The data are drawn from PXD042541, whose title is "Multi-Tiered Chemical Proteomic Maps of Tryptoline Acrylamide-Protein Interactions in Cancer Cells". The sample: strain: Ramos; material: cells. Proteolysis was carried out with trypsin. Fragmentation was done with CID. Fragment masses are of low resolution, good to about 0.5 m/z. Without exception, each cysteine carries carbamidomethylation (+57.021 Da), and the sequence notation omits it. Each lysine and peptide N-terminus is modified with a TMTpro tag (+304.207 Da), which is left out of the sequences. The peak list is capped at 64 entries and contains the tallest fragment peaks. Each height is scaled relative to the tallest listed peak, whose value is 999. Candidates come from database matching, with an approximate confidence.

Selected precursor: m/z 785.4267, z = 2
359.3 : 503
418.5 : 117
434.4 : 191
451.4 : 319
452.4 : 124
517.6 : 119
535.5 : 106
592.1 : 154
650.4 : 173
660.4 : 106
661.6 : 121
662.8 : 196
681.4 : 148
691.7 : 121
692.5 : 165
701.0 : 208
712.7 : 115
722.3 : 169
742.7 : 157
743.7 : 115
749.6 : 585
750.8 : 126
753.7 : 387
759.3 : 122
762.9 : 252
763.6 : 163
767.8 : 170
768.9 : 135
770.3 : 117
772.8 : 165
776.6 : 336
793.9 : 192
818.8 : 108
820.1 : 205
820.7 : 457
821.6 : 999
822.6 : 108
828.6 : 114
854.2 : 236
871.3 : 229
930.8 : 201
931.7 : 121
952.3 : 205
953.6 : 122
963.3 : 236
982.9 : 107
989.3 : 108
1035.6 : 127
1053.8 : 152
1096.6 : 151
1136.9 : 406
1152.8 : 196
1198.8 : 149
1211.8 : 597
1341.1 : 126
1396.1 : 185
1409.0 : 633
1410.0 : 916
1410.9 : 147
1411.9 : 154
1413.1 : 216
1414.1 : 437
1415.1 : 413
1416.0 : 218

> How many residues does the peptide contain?
Peptide length = 11 residues.

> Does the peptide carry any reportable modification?
No modification to report.

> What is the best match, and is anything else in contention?
ETVDSFLDLAR
ID confidence: 99%
Alternatives: nothing close

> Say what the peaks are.
359.3 is y3+; 434.4 is b1+; 535.5 is b2+; 749.6 is b4+; 776.6 is parent-H2O++; 821.6 is y7+; 822.6 is y7+ isotope; 1035.6 is y9+; 1096.6 is b7+; 1136.9 is y10+; 1211.8 is b8+

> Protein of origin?
Neutral amino acid transporter A (SLC1A4, P43007), residues 166 to 176.

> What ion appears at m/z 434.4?
The ion b1+ accounts for m/z 434.4: the first residue (E), charge 1+.

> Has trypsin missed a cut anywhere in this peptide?
None.